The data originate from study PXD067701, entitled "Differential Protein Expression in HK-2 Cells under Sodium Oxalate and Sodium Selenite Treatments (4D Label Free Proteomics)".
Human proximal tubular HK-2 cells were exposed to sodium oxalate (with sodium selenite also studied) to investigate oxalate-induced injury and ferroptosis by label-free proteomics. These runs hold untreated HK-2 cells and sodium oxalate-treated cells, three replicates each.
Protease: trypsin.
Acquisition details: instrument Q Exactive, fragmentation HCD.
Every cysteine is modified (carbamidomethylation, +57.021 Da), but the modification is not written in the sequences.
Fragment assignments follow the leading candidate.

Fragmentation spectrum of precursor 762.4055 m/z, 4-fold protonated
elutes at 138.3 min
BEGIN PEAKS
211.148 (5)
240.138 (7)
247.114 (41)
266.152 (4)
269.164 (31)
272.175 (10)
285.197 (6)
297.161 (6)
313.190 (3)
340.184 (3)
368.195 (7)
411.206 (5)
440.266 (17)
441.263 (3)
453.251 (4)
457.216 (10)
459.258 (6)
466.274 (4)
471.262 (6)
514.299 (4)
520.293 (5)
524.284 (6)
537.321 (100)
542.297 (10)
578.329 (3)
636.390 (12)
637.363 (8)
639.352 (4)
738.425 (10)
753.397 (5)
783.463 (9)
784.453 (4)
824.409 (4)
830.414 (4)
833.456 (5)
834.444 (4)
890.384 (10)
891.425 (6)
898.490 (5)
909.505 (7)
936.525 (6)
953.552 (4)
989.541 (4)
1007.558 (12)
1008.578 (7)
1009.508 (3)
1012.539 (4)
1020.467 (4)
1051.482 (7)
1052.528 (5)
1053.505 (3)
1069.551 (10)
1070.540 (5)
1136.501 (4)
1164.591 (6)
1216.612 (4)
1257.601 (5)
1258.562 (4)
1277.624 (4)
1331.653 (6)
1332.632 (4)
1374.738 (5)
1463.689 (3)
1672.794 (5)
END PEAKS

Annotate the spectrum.
| m/z | ion |
|---|---|
| 272.18 | y2 +PR |
| 440.27 | y4 +PA |
| 537.32 | y5 +P |
| 269.16 | y5²⁺ |
| 636.39 | y6 +V |
| 783.46 | y7 +F |
| 898.49 | y8 +D |
| 1012.54 | y9 +N |
| 1069.55 | y10 +G |
| 1216.61 | y11 +F |
| 1331.65 | y12 +D |
| 313.19 | b4 |
| 471.26 | b6 +SA |
| 542.30 | b7 +A |
| 639.35 | b8 +P |
| 738.43 | b9 +V |
| 936.53 | b11 +PT |
| 1007.56 | b12 +A |
| 1374.74 | b17 |
| 520.29 | y5-NH3 |
| 1052.53 | y10-NH3 |
| 453.25 | b6-H2O |
| 524.28 | b7-H2O |
| 989.54 | b12-H2O |
| 285.20 | a4 |
| 211.15 | internal PL |
| 240.14 | internal AAP |
| 266.15 | internal PPA |
| 297.16 | internal PAAG |
| 368.20 | internal PAAGA |
| 457.22 | internal PLMD |
| 466.27 | internal PVPTA |

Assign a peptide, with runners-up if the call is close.
AAGLSAAPVPTAPAAGAPLMDFGNDFVPPAPR
Probability correct: 99%

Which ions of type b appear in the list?
b4, b6, b7, b8, b9, b11, b12 and b17.

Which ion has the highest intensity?
You are looking at y5 at m/z 537.321, which corresponds to the last 5 residues (PPAPR), charge 1+.